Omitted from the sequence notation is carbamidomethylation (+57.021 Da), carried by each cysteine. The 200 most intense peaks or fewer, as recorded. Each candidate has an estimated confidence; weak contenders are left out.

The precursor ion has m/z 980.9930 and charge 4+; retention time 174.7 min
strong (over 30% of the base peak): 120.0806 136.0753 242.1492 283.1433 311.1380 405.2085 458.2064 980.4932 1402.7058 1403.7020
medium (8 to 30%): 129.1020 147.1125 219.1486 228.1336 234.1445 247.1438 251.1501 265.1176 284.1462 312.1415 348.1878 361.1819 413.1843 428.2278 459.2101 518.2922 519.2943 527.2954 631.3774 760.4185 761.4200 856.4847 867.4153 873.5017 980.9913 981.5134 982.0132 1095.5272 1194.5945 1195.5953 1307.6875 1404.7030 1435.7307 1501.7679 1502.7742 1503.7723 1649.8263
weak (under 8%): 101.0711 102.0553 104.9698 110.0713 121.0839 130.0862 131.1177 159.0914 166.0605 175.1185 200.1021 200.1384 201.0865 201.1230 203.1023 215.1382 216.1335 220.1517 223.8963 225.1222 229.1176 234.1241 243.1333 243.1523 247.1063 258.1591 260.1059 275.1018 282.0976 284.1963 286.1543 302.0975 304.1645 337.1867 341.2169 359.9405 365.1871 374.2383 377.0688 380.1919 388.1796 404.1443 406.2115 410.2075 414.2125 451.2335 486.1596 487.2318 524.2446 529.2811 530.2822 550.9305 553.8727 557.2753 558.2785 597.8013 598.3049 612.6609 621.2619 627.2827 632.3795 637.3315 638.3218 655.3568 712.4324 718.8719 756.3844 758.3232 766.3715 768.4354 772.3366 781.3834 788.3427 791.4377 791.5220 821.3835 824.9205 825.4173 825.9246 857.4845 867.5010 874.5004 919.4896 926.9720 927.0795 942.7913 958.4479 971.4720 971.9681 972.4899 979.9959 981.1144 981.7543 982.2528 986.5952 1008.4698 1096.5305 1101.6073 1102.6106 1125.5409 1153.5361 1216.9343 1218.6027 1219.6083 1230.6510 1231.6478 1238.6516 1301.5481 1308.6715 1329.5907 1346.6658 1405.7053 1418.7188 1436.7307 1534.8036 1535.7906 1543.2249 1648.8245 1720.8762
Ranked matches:
- [Carbamyl]-KALGEYLERERSSFPRFYFVGDEDLLEIIGNSK | highly likely
Mods: carbamylation on the N-terminus; Elemental formula: C177H270N46O55; Monoisotopic mass: 3919.9745 Da; Intensity explained: 47%; Species: Homo sapiens
Fragment matches: 102.0553 = imm(E) | 120.0806 = imm(F) | 121.0839 = imm(F) 13C | 129.1020 = y1-H2O | 130.0862 = y1-NH3 | 136.0753 = imm(Y) | 147.1125 = y1 | 216.1335 = y2-H2O | 234.1445 = y2 | 242.1492 = internal ALG | 243.1523 = internal ALG 13C | 284.1963 = internal IIG | 302.0975 = internal GDE | 304.1645 = internal FVG | 348.1878 = y3 | 388.1796 = y4-NH3 | 405.2085 = y4 | 406.2115 = y4 13C | 410.2075 = internal YFV | 458.2064 = internal FYF | 459.2101 = internal FYF 13C | 518.2922 = y5 | 519.2943 = y5 13C | 529.2811 = internal RERS | 530.2822 = internal RERS 13C | 557.2753 = internal FYFV | 631.3774 = y6 | 632.3795 = y6 13C | 760.4185 = y7 | 761.4200 = y7 13C | 824.9205 = y15++ | 825.4173 = y15++ 13C | 825.9246 = y15++ 13C2 | 856.4847 = y8-NH3 | 857.4845 = y8-NH3 13C | 873.5017 = y8 | 874.5004 = y8 13C | 971.4720 = y17-NH3++ | 971.9681 = y17-NH3++ 13C | 986.5952 = y9 | 1101.6073 = y10 | 1102.6106 = y10 13C | 1230.6510 = y11 | 1231.6478 = y11 13C | 1402.7058 = y13 | 1403.7020 = y13 13C | 1404.7030 = y13 13C2 | 1405.7053 = y13 13C3 | 1501.7679 = y14 | 1502.7742 = y14 13C | 1503.7723 = y14 13C2 | 1648.8245 = y15

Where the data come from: Organism: Homo sapiens. The sample: method: strong cation exchange fractionation; extract: strong cation exchange peptide fraction; fraction: SCX fraction X. The spectra were recorded with HCD fragmentation.